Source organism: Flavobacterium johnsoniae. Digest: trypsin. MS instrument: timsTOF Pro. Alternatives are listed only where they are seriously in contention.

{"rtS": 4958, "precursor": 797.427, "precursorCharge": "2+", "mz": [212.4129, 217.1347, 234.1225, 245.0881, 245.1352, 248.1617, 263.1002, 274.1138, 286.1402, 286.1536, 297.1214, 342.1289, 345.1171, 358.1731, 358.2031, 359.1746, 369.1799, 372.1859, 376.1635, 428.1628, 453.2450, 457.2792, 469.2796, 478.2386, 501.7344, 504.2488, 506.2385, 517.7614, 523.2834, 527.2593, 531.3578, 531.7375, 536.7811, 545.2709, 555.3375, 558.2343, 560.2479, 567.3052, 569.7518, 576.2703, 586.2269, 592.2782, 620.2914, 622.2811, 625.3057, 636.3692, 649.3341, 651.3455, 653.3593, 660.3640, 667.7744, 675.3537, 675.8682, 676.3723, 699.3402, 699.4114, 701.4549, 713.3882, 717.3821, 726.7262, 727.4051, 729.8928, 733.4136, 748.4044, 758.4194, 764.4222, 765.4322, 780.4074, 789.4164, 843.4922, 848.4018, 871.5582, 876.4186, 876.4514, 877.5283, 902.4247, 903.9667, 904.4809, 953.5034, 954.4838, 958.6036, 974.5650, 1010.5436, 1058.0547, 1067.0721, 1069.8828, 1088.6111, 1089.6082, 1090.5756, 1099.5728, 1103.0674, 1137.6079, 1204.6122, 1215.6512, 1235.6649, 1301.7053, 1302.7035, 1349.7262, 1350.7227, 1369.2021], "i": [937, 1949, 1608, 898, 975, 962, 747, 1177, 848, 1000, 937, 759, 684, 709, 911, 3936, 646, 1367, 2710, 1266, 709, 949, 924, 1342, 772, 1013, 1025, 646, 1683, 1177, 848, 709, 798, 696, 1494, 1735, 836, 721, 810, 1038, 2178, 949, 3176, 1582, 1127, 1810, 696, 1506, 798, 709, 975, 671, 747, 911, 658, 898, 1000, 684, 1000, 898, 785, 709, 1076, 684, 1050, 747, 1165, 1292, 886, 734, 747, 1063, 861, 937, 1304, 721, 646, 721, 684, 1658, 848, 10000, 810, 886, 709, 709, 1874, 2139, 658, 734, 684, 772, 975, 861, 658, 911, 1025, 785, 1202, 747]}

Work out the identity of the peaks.
248.16 y2; 523.28 y4; 636.37 y5; 764.42 y6; 877.53 y7; 974.57 y8; 1088.61 y9; 1235.66 y10; 1349.73 y11; 675.35 y11²⁺; 245.14 b2; 359.17 b3; 506.24 b4; 620.29 b5; 358.20 y3-H2O; 699.34 b6-H2O; 217.13 a2; 376.16 int NFN; 453.25 int NPLQ; 1089.61 y9+i; 1350.72 y11+i

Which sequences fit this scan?
#1 MINFNPLQLFQTK 99%

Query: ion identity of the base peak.
m/z 974.5650 corresponds to y8, i.e. the last 8 residues (PLQLFQTK), charge 1+.

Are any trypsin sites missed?
Zero missed sites.